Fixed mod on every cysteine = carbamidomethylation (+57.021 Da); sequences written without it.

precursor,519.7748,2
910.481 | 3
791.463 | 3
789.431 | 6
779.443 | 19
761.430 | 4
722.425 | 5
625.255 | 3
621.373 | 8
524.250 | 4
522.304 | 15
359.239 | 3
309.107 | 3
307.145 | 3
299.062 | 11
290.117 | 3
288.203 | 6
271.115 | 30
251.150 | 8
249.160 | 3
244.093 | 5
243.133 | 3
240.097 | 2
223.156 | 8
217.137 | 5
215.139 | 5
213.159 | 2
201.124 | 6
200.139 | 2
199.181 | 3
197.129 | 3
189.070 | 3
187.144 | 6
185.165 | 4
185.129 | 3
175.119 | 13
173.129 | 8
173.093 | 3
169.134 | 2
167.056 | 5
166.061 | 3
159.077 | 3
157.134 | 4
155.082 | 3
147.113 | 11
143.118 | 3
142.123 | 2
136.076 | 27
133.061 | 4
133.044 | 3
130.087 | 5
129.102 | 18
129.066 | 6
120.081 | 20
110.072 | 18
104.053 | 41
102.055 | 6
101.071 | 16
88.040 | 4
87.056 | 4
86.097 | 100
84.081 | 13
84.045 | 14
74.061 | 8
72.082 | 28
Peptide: GAMGTVYALR
Chance of being right: 0.99
Competing matches: n/a
PTMs: none
Formula: C45H75N13O13S
Mass error: +2.2 ppm
Intensity explained: 56%
Cleavages seen: 8 of 9
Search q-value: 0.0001
Precursor neutral mass: 1037.535 Da
Order taken from the database: G1-A2
Matched peaks: y1+ 175.12 | y2+ 288.20 | y3+ 359.24 | y4+ 522.30 | y5+ 621.37 | y6+ 722.43 | y7+ 779.44 | y8+ 910.48 | b2+ 129.07 | y7-H2O+ 761.43 | a2+ 101.07 | internal AL-CO 157.13 | internal GT 159.08 | internal TV-CO 173.13 | internal AL 185.13 | internal MG 189.07 | internal TV 201.12 | internal MGT 290.12 | immonium V 72.08 | immonium T 74.06 | immonium L/I 86.10 | immonium M 104.05 | immonium Y 136.08

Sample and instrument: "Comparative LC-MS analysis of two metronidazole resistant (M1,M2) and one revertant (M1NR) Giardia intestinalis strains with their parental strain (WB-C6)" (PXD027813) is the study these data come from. Source species: Giardia lamblia ATCC 50803. Conditions of this sample: material: trophozoite cells; medium: TYI-S-33; strain: WB-C6; genotype: parental, metronidazole sensitive. Digestion protease: trypsin. Spectra from Q Exactive Plus, fragmentation method HCD.